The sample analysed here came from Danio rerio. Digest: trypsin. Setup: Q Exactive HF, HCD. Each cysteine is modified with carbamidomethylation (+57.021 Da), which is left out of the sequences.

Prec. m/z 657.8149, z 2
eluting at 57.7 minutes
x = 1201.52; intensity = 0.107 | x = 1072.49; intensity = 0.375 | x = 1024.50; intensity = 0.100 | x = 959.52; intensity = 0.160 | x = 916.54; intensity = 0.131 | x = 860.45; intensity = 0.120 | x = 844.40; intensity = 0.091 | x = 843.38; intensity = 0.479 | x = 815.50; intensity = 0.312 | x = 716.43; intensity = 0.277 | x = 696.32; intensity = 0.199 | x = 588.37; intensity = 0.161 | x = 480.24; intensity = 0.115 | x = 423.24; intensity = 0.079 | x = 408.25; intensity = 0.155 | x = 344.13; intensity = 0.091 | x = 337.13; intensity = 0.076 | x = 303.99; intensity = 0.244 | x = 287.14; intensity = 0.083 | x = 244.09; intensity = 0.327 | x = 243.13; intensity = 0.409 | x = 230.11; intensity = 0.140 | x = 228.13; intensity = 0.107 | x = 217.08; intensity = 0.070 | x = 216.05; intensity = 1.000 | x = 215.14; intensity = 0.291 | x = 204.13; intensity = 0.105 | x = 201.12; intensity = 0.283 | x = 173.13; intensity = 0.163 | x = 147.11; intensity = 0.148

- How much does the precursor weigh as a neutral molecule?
  The expression (m/z − 1.00728) × 2 evaluates to 1313.615 Da.

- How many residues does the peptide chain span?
  The peptide has 11 residues.

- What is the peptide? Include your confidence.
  {"IETQFTDFEGK": 0.99}

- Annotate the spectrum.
  843.38 = y7, 243.13 = b2, 1072.49 = y9, 215.14 = a2, 696.32 = y6, 147.11 = y1, 480.24 = y4, 1201.52 = y10, 204.13 = y2

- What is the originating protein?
  Sodium-coupled neutral amino acid transporter 3 (slc38a5a, A0A8M2BEJ3), residues 46 to 56.